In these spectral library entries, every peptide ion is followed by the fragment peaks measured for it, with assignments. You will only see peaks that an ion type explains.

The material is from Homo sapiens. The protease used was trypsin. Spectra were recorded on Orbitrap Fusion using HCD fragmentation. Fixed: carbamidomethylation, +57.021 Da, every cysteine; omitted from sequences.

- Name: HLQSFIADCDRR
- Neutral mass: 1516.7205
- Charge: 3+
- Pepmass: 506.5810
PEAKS
223.155 <999> a2
691.344 <891> y11²⁺ 13C
690.836 <820> y11²⁺
175.119 <737> y1
251.150 <693> b2
634.293 <683> y10²⁺
625.788 <589> y10-NH3²⁺
303.643 <493> y4²⁺
775.317 <481> y6-NH3
120.081 <470> imm. F
166.114 <420> y2²⁺
331.221 <336> y2
625.294 <281> y10-H2O²⁺
242.150 <258> internal LQ
589.255 <235> y4-NH3
361.198 <210> b3-H2O
570.266 <204> y9²⁺
613.315 <202> b5
1122.511 <173> y9-NH3
595.292 <146> b5-H2O
313.209 <145> y2-H2O
704.285 <140> y5-NH3
606.272 <123> y4
216.098 <119> internal QS
$$$$
Estimated confidence: high

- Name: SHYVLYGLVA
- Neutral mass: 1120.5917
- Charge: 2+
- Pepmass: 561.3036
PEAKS
820.400 <999> b7
136.076 <625> imm. Y
487.228 <365> b4
933.481 <348> b8
600.314 <334> b5
388.158 <327> b3
189.123 <287> y2
792.406 <254> a7
225.098 <158> b2
905.487 <136> a8
$$$$
Estimated confidence: high

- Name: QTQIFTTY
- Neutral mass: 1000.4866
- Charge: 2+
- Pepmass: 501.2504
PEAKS
182.081 <999> y1
136.076 <881> imm. Y
120.081 <629> imm. F
283.128 <444> y2
341.146 <387> b3-NH3
340.161 <374> b3-H2O
453.246 <373> b4-H2O
230.114 <363> b2
358.174 <329> b3
471.255 <287> b4
185.092 <286> internal TT-H2O
454.237 <201> b4-NH3
212.102 <193> b2-H2O
203.102 <160> internal TT
265.117 <143> y2-H2O
600.311 <134> b5-H2O
242.149 <109> internal QI
175.106 <109> internal TT-CO
214.155 <108> internal QI-CO
343.196 <93> internal TQI
213.086 <72> b2-NH3
618.330 <68> b5
233.166 <59> internal IF-CO
261.162 <58> internal IF
$$$$
Estimated confidence: high